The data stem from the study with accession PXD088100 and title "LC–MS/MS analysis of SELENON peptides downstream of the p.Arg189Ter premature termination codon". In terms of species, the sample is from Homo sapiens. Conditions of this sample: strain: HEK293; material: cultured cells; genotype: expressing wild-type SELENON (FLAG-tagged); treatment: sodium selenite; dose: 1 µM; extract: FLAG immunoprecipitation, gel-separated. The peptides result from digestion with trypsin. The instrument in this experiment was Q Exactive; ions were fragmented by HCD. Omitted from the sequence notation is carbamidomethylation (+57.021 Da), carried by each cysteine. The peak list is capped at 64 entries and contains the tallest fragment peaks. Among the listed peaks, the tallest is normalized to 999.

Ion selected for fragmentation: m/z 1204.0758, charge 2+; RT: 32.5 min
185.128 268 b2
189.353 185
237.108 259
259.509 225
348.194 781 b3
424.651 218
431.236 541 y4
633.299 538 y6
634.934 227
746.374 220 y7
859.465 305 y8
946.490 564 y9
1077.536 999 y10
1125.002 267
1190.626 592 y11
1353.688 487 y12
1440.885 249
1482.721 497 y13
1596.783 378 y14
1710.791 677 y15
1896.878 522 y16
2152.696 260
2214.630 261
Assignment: ALYYWNNEYIMSLISDNAAR (confident)
PTMs: none | Elemental formula: C109H159N27O33S | Calculated mass: 2406.1314 Da | Error: +2.3 ppm | Cleavages seen: 14 of 19 | Source protein: Serine/threonine-protein phosphatase 2A 56 kDa regulatory subunit delta isoform (PPP2R5D, Q14738)